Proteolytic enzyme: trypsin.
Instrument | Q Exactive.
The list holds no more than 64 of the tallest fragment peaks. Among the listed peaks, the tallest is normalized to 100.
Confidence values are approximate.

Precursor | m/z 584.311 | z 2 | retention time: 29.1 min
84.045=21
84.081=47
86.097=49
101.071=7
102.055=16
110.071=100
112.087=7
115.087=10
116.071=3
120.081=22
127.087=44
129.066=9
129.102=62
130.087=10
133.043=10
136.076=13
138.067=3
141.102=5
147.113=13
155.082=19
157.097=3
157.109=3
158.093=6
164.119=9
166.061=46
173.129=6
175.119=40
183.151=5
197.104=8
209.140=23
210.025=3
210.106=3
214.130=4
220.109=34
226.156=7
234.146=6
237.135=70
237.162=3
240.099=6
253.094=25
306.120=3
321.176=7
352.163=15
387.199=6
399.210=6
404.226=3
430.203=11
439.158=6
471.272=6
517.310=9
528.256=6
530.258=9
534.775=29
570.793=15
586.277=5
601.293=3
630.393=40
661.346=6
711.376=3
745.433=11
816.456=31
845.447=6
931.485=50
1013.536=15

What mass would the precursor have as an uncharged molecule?
The value is 1166.607 Da, the product of (m/z − 1.00728) and 2.

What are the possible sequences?
VHDADLLTQR, probability 99%

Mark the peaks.
immonium Q-NH3: 84.045
immonium L/I: 86.097
immonium Q: 101.071
immonium H: 110.071
immonium R-NH3: 112.087
y(1)-H2O: 157.109
y(1)-NH3: 158.093
y(1): 175.119
a(2): 209.140
b(2): 237.135
int. HD: 253.094
b(3): 352.163
y(3)-NH3: 387.199
y(3): 404.226
int. HDAD: 439.158
y(4): 517.310
y(9)^2: 534.775
y(5): 630.393
y(7): 816.456
y(8): 931.485

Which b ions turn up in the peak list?
b2 and b3.